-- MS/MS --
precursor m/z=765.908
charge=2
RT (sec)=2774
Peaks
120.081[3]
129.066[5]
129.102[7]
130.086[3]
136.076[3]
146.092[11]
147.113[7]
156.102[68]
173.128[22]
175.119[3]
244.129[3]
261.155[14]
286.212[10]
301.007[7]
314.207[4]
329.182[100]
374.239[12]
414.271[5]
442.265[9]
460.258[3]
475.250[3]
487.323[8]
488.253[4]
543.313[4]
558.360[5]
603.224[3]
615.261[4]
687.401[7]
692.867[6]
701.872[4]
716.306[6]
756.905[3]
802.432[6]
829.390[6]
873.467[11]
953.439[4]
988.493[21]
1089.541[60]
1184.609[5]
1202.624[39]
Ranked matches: {"GAK(lac)LTDADEALLNK": "90%"}
Elemental formula: C65H111N17O25; Matched intensity: 70%; Cleavages seen: 12 of 13; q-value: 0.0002; Order not fixed by the main ion series: G1-A2
Peak assignments:
- 147.113: y1
- 261.155: y2
- 374.239: y3
- 487.323: y4
- 558.360: y5
- 687.401: y6
- 802.432: y7
- 873.467: y8
- 988.493: y9
- 1089.541: y10
- 1202.624: y11
- 701.872: y12 2+
- 129.066: b2
- 329.182: b3
- 442.265: b4
- 543.313: b5
- 129.102: y1-H2O
- 130.086: y1-NH3
- 244.129: y2-NH3
- 1184.609: y11-H2O
- 692.867: y12-H2O 2+
- 414.271: a4
- 286.212: int(K(lac)L-CO)
- 314.207: int(K(lac)L)

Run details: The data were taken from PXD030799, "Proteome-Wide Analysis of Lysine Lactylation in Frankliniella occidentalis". The sample material stems from Frankliniella sp. BIOUG14947-G11. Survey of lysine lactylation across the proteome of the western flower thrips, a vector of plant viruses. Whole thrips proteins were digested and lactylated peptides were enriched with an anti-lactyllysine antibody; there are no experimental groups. Conditions of this sample: material: whole insect; extract: anti-lactyllysine immunoaffinity enrichment. The peptides result from digestion with trypsin. Run on Q Exactive HF, fragmented with HCD.